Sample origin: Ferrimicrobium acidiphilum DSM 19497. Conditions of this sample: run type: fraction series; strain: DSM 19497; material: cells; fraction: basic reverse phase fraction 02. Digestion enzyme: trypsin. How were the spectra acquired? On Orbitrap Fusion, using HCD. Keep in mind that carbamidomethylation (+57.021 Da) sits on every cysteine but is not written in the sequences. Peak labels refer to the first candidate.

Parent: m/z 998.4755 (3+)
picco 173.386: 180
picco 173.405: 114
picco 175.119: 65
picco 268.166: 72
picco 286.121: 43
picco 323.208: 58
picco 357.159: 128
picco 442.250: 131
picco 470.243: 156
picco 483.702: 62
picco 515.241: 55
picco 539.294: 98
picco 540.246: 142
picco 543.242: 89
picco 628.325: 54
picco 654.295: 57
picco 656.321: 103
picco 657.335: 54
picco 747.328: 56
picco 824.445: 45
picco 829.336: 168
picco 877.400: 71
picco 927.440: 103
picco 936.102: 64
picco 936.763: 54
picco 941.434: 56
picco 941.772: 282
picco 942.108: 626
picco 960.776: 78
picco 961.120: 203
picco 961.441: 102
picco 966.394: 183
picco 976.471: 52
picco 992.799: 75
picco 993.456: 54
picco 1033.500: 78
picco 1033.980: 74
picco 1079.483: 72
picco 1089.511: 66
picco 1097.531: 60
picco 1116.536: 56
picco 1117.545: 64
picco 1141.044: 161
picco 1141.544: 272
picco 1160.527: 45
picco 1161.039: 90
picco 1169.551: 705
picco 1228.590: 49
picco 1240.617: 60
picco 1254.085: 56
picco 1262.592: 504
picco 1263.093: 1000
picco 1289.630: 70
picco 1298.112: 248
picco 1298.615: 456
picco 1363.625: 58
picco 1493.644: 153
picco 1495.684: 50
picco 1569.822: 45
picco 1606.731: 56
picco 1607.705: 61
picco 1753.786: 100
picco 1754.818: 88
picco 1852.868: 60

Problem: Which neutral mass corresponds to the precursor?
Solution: 2992.405 Da; that is (m/z − 1.00728) times 3.

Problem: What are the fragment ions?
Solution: 1263.09 [y22++ 13C], 1169.55 [y21++], 942.11 [y25+++ 13C], 1262.59 [y22++], 1298.62 [y23++ 13C], 941.77 [y25+++], 1141.54 [b11], 1298.11 [y23++], 966.39 [y8], 829.34 [y7], 1141.04 [y20++], 470.24 [b5], 1493.64 [y13], 540.25 [y4], 442.25 [a5], 357.16 [GPMA internal], 656.32 [b6], 1753.79 [y15], 1161.04 [y21-NH3++], 543.24 [PMAWG internal], 960.78 [y26+++], 1033.50 [y18++], 992.80 [precursor-NH3+++], 268.17 [b3], 1079.48 [y9], 877.40 [y15++], 175.12 [y1], 1117.55 [b21-H2O++], 483.70 [y8++], 1097.53 [y19++], 1852.87 [y16], 1240.62 [b12], 1363.63 [y24++], 654.30 [y11++], 1254.09 [y22-NH3++], 1606.73 [y14], 747.33 [y13++], 628.33 [a6], 976.47 [y17++], 1160.53 [y21-H2O++], 286.12 [GPM internal]

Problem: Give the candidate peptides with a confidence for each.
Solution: IGPMAWGSQNVVFLGEDLLHSSDYSDR (confident)